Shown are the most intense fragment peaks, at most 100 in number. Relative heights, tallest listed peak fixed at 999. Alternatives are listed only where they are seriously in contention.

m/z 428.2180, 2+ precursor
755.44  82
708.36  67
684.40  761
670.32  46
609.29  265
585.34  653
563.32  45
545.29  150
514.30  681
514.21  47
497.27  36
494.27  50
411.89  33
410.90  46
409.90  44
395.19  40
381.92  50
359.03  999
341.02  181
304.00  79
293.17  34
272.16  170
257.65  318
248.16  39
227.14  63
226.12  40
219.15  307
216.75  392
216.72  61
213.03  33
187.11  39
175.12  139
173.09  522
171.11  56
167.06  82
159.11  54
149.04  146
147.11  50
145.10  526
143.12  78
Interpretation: FVDVM(+15.99)TK (fairly high, 90%)
Modified residues: oxidation on M5
Calculated monoisotopic mass: 854.4208 Da
Error: +0.8 ppm
Matched intensity: 13%
Cleavages seen: 6 of 6
Protein: Syntaxin-3 (stx3b, Q6PHV0)
Stretches of unproven order: none
Peak identities: 147.11 y(1); 219.15 a(2); 248.16 y(2); 395.19 y(3); 494.27 y(4); 545.29 y(5)-CH4SO; 609.29 y(5); 708.36 y(6)
Probable co-eluting peptide: TAVAPIER, charge 2, m/z 428.75; its peaks: 173.09 b(2); 175.12 y(1); 272.16 b(3); 514.30 y(4); 585.34 y(5); 684.40 y(6); 755.44 y(7)

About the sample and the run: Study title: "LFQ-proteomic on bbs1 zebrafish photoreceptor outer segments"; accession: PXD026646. Sample from Danio rerio. Peptides were generated by digestion with trypsin. Instrument: Q Exactive HF; fragmentation: HCD.